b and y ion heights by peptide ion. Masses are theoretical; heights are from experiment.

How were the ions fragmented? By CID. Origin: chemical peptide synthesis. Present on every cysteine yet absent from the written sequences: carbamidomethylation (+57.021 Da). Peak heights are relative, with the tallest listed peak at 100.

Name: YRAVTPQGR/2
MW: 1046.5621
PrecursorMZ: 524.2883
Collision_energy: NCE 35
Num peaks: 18
175.119 9 y1+
232.140 3 y2+
320.172 31 b2+
329.188 2 y6++
344.692 2 b6++
360.199 2 y3+
391.209 7 b3+
408.722 2 b7++
437.233 2 b8++
442.757 10 y8++
457.252 42 y4+
490.277 16 b4+
558.299 34 y5+
591.325 37 b5+
657.368 30 y6+
728.405 100 y7+
816.436 22 b7+
873.458 17 b8+

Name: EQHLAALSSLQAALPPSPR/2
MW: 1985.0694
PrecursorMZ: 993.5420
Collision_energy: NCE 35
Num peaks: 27
456.257 1 y4+
508.251 1 b4+
553.309 100 y5+
579.289 2 b5+
650.326 3 b6+
666.393 11 y6+
737.430 5 y7+
763.410 6 b7+
808.468 6 y8+
850.442 3 b8+
864.991 2 y17++
929.021 1 y18++
936.526 6 y9+
937.474 2 b9+
1049.610 3 y10+
1050.558 3 b10+
1136.642 5 y11+
1178.616 5 b11+
1223.674 12 y12+
1249.654 5 b12+
1320.691 16 b13+
1336.758 6 y13+
1407.795 5 y14+
1433.775 88 b14+
1478.833 5 y15+
1591.917 1 y16+
1714.912 1 b17+

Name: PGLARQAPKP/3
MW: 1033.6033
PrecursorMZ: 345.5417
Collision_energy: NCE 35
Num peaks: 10
155.081 6 b2+
171.113 1 y3++
268.166 3 b3+
270.661 1 y5++
339.203 9 b4+
384.230 15 y7++
440.772 33 y8++
460.277 6 b9++
469.283 100 y9++
696.415 1 y6+

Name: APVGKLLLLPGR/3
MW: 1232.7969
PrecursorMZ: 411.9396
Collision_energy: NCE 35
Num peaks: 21
165.100 11 y3++
169.097 9 b2+
175.119 1 y1+
221.642 4 y4++
227.145 5 b5++
232.140 3 y2+
268.166 4 b3+
278.184 2 y5++
329.193 100 y3+
340.229 14 b7++
396.771 24 b8++
442.277 21 y4+
453.282 74 b5+
483.827 23 y9++
533.361 84 y10++
555.361 11 y5+
566.366 3 b6+
581.887 13 y11++
679.450 8 b7+
792.534 14 b8+
905.618 4 b9+

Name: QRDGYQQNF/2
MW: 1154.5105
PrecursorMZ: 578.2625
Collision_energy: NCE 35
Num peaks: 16
166.086 4 y1+
280.129 28 y2+
285.167 12 b2+
374.672 4 b6++
400.194 6 b3+
408.188 24 y3+
438.702 8 b7++
457.215 4 b4+
495.723 100 b8++
514.233 6 y8++
536.246 12 y4+
620.279 24 b5+
748.337 44 b6+
871.358 16 y7+
876.396 44 b7+
990.439 4 b8+

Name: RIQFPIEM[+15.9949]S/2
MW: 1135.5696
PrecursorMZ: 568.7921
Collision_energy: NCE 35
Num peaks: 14
253.085 15 y2+
270.192 3 b2+
382.128 16 y3+
398.251 42 b3+
442.753 7 b7++
495.212 2 y4+
516.271 100 b8++
545.319 93 b4+
592.265 65 y5+
642.372 2 b5+
739.333 29 y6+
755.456 52 b6+
867.392 3 y7+
884.499 38 b7+

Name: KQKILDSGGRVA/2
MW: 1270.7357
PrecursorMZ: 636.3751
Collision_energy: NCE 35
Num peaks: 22
257.161 8 b2+
345.224 1 y3+
385.256 8 b3+
402.246 2 y4+
459.267 11 y5+
464.267 2 b9++
498.340 9 b4+
508.298 19 y10++
542.317 16 b10++
546.299 100 y6+
572.328 31 y11++
591.851 36 b11++
611.424 12 b5+
661.326 36 y7+
726.451 53 b6+
774.410 70 y8+
813.483 4 b7+
870.504 1 b8+
887.495 55 y9+
927.526 2 b9+
1015.589 53 y10+
1143.648 12 y11+